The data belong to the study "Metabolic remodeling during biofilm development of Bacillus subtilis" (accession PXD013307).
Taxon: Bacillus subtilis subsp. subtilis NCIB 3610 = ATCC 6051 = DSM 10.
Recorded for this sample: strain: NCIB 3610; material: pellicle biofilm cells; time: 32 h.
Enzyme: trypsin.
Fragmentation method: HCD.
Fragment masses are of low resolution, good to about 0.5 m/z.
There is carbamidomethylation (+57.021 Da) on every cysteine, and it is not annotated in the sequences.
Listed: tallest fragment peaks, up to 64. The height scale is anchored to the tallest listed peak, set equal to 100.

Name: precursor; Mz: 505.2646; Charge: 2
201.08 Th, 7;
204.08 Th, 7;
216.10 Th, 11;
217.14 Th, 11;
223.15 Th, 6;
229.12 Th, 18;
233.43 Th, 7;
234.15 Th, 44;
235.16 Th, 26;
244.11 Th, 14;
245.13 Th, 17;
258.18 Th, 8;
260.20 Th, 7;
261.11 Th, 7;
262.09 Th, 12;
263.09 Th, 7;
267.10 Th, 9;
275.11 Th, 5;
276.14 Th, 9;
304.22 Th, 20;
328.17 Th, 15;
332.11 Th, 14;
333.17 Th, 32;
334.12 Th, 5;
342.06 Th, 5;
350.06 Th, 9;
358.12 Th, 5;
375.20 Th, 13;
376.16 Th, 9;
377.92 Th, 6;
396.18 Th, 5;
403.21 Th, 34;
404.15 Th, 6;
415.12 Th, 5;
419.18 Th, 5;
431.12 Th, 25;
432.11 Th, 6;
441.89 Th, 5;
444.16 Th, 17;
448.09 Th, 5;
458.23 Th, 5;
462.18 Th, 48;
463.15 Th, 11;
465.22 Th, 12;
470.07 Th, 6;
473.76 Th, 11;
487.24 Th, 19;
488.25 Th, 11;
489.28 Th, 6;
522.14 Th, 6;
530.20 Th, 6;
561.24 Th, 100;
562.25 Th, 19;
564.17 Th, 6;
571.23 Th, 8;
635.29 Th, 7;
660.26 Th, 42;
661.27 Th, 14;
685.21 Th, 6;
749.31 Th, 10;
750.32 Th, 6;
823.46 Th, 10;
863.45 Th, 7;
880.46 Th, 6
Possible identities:
- EGYVVEVSK - confident, 99%
Elemental formula: C45H72N10O16 | Theoretical neutral mass: 1008.5128 Da | Mass error: +1.9 ppm | Explained intensity: 53% | Bond coverage: 7 of 8 | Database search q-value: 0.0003 | Residues the ladder does not order: S8-K9
What each peak is:
201.08 Th, 7 [unknown];
204.08 Th, 7 [unknown];
216.10 Th, 11 [y2-H2O];
217.14 Th, 11 [y2-NH3];
223.15 Th, 6 [unknown];
229.12 Th, 18 [unknown];
233.43 Th, 7 [unknown];
234.15 Th, 44 [y2];
235.16 Th, 26 [unknown];
244.11 Th, 14 [unknown];
245.13 Th, 17 [unknown];
258.18 Th, 8 [unknown];
260.20 Th, 7 [unknown];
261.11 Th, 7 [unknown];
262.09 Th, 12 [unknown];
263.09 Th, 7 [unknown];
267.10 Th, 9 [unknown];
275.11 Th, 5 [unknown];
276.14 Th, 9 [unknown];
304.22 Th, 20 [unknown];
328.17 Th, 15 [unknown];
332.11 Th, 14 [b3-H2O];
333.17 Th, 32 [y3];
334.12 Th, 5 [unknown];
342.06 Th, 5 [unknown];
350.06 Th, 9 [b3];
358.12 Th, 5 [unknown];
375.20 Th, 13 [unknown];
376.16 Th, 9 [unknown];
377.92 Th, 6 [unknown];
396.18 Th, 5 [unknown];
403.21 Th, 34 [y7-H2O++];
404.15 Th, 6 [unknown];
415.12 Th, 5 [unknown];
419.18 Th, 5 [unknown];
431.12 Th, 25 [b4-H2O];
432.11 Th, 6 [b4-H2O M+1];
441.89 Th, 5 [unknown];
444.16 Th, 17 [y4-H2O];
448.09 Th, 5 [unknown];
458.23 Th, 5 [unknown];
462.18 Th, 48 [y4];
463.15 Th, 11 [y4 M+1];
465.22 Th, 12 [unknown];
470.07 Th, 6 [unknown];
473.76 Th, 11 [unknown];
487.24 Th, 19 [unknown];
488.25 Th, 11 [unknown];
489.28 Th, 6 [unknown];
522.14 Th, 6 [unknown];
530.20 Th, 6 [b5-H2O];
561.24 Th, 100 [y5];
562.25 Th, 19 [y5 M+1];
564.17 Th, 6 [unknown];
571.23 Th, 8 [unknown];
635.29 Th, 7 [unknown];
660.26 Th, 42 [y6];
661.27 Th, 14 [y6 M+1];
685.21 Th, 6 [unknown];
749.31 Th, 10 [unknown];
750.32 Th, 6 [unknown];
823.46 Th, 10 [y7];
863.45 Th, 7 [unknown];
880.46 Th, 6 [y8]